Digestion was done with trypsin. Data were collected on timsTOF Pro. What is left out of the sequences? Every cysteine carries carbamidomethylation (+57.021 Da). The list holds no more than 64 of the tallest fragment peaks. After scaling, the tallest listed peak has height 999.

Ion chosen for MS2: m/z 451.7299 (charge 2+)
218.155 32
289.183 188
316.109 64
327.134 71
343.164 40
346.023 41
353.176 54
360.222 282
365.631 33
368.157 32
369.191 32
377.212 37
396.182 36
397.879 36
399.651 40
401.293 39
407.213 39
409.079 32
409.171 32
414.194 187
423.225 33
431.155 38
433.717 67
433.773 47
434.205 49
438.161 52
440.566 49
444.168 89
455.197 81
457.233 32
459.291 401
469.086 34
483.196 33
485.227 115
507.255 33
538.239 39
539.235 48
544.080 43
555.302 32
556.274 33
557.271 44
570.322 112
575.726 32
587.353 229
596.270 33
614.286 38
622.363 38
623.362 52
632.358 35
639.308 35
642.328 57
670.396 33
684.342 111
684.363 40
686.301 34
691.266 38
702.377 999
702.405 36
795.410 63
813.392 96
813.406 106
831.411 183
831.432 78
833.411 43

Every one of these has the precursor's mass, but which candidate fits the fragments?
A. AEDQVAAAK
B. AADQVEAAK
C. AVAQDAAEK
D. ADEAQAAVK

Answer: A

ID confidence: almost certain
What each peak is:
289.18	y3
360.22	y4
459.29	y5
587.35	y6
702.38	y7
831.41	y8
316.11	b3
444.17	b4
614.29	b6
570.32	y6-NH3
684.36	y7-H2O
813.41	y8-H2O
407.21	y8-H2O++
596.27	b6-H2O
414.19	internal DQVA